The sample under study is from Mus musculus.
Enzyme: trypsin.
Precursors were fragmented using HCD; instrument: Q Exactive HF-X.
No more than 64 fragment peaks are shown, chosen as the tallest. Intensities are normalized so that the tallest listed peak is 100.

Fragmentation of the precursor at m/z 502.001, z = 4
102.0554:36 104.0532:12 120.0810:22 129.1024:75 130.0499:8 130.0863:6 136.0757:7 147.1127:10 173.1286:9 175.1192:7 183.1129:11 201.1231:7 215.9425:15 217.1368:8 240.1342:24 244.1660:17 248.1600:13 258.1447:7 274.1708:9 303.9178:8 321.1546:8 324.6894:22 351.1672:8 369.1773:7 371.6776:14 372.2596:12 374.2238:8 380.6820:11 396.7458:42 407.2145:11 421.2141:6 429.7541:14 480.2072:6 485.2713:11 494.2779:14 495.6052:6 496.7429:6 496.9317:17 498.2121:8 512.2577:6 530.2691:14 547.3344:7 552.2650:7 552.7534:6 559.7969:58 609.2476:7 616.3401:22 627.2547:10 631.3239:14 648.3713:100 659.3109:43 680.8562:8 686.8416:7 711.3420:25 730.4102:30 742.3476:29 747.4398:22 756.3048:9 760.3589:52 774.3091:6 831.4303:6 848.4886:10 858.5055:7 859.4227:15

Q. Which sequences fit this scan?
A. EKEEEELMEKPQKETK [99%]

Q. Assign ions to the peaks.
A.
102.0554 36 a1
104.0532 12 imm. M
120.0810 22 ?
129.1024 75 y1-H2O
130.0499 8 ?
130.0863 6 y1-NH3
136.0757 7 ?
147.1127 10 y1
173.1286 9 ?
175.1192 7 ?
183.1129 11 ?
201.1231 7 ?
215.9425 15 ?
217.1368 8 ?
240.1342 24 b2-H2O
244.1660 17 ?
248.1600 13 y2
258.1447 7 b2
274.1708 9 ?
303.9178 8 ?
321.1546 8 ?
324.6894 22 ?
351.1672 8 ?
369.1773 7 b3-H2O
371.6776 14 ?
372.2596 12 ?
374.2238 8 ?
380.6820 11 ?
396.7458 42 ?
407.2145 11 ?
421.2141 6 ?
429.7541 14 y7²⁺
480.2072 6 ?
485.2713 11 y8-H2O²⁺
494.2779 14 y8²⁺
495.6052 6 ?
496.7429 6 ?
496.9317 17 ?
498.2121 8 b4-H2O
512.2577 6 ?
530.2691 14 ?
547.3344 7 ?
552.2650 7 ?
552.7534 6 ?
559.7969 58 y9²⁺
609.2476 7 ?
616.3401 22 y10²⁺
627.2547 10 b5-H2O
631.3239 14 ?
648.3713 100 ?
659.3109 43 ?
680.8562 8 y11²⁺
686.8416 7 ?
711.3420 25 ?
730.4102 30 y6
742.3476 29 ?
747.4398 22 ?
756.3048 9 b6-H2O
760.3589 52 ?
774.3091 6 b6
831.4303 6 ?
848.4886 10 ?
858.5055 7 y7
859.4227 15 ?
Likely interfering peptide: NRTGTETVFEKPK, charge 3, m/z 502.94; its peaks: y2 244.17, y3 372.26, b5 530.27, y5 648.37, b6 659.31, y6 747.44, b7 760.36, y7 848.49, b8 859.42